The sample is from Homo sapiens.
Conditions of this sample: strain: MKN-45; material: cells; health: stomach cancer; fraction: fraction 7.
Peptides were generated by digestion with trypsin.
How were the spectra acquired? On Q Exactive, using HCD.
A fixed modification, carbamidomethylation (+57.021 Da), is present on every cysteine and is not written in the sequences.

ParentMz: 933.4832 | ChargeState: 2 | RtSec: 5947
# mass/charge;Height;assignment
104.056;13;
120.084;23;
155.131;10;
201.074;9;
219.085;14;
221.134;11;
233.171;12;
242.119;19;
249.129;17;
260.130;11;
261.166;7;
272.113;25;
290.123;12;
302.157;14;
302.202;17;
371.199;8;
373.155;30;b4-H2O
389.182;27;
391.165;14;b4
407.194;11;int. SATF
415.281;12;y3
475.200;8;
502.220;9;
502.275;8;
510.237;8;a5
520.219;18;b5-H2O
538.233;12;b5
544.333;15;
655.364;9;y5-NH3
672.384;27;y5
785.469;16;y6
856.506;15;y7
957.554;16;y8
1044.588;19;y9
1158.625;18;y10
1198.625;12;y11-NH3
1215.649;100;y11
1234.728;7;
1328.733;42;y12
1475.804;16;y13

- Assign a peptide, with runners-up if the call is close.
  {"MSATFIGNSTAIQELFK(+8)": 0.99}

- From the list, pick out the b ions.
  b4 and b5.

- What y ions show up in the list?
  y3, y5, y6, y7, y8, y9, y10, y11, y12 and y13.

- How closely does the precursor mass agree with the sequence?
  By calculation the m/z is 933.4815, which means an error of +1.8 ppm.

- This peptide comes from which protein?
  Tubulin beta-4B chain (TUBB4B, P68371), residues 363 to 379; it is shared, with other genes numbering 2.